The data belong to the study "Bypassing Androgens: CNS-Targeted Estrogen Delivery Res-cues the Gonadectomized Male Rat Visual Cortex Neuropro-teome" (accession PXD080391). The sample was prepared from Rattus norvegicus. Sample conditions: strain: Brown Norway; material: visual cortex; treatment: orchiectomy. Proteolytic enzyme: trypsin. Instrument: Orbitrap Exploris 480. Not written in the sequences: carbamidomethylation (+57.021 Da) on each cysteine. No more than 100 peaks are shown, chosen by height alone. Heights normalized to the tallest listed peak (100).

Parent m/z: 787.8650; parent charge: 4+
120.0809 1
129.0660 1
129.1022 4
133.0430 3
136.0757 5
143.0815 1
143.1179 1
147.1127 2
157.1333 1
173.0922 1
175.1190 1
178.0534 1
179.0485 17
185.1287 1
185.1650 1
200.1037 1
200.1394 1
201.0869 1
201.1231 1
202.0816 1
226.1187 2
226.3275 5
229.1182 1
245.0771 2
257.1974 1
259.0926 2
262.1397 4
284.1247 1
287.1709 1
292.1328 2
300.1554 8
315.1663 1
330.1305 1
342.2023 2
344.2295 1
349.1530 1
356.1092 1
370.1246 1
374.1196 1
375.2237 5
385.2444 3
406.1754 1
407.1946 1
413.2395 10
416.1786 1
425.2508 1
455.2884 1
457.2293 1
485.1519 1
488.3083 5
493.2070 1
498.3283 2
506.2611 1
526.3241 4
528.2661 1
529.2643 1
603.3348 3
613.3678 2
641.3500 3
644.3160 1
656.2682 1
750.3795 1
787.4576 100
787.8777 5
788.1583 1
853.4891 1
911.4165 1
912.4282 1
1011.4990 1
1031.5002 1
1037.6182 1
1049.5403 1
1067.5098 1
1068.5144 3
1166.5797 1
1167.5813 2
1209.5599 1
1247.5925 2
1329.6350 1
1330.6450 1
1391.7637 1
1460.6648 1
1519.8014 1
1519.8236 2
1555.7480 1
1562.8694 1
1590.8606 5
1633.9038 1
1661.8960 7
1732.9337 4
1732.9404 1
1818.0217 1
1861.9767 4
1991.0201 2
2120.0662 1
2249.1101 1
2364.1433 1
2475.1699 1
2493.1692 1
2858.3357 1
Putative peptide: KKSPATPQAKPEGAAGAAAEEEEDEYSGGLC
Conf.: high
Calculated mass: 3147.4303 Da
Explained intensity: 27%
Backbone bonds with an ion: 20 of 30
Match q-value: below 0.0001
Protein: Gamma-soluble NSF attachment protein (Napg, A6IXL2)
Observed mass: 3147.431 Da
Peak identities: 179.0485 = y1 | 1661.8960 = b18 | 1590.8606 = b17 | 136.0757 = Y immonium | 129.1022 = b2²⁺ | 1732.9337 = b19 | 1861.9767 = b20 | 133.0430 = C(cam) immonium | 1519.8236 = b16 | 1991.0201 = b21 | 292.1328 = y2 | 613.3678 = b6 | 2120.0662 = b22 | 406.1754 = y4 | 493.2070 = y5 | 2493.1692 = b25 | 315.1663 = int. SGGL | 349.1530 = y3 | 656.2682 = y6 | 1037.6182 = b10 | 2249.1101 = b23 | 202.0816 = int. SGG | 2364.1433 = b24 | 356.1092 = int. EED-H2O | 257.1974 = b2 | 1633.9038 = a18 | 374.1196 = int. EED | 1391.7637 = b14 | 1562.8694 = a17 | 425.2508 = int. PQAK | 2475.1699 = b25-H2O | 344.2295 = b3 | 200.1037 = int. GAA | 750.3795 = b23³⁺ | 284.1247 = int. PEG | 330.1305 = int. AEE